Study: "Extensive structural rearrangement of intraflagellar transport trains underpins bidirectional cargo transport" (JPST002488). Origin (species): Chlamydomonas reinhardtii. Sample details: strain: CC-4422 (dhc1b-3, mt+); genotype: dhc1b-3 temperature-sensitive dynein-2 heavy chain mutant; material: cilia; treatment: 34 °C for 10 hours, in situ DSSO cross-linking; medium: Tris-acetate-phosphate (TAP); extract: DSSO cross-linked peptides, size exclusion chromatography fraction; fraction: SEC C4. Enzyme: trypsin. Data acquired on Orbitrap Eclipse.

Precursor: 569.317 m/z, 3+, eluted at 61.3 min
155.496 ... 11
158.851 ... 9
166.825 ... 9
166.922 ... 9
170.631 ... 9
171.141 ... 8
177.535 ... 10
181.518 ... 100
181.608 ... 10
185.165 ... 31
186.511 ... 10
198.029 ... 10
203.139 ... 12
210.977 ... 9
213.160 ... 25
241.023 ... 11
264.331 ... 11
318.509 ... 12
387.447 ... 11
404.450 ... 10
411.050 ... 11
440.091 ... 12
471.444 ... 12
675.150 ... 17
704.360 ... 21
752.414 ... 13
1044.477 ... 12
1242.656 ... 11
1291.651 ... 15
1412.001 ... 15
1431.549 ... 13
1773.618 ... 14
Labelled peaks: 185.165 a2, 203.139 y2, 213.160 b2, 704.360 b7, 752.414 b15++
Best match: IVGGVYDLATGKVTEIA (confidence 60%); alternatively anything else (confidence 40%)
Precursor neutral mass: 1704.929 Da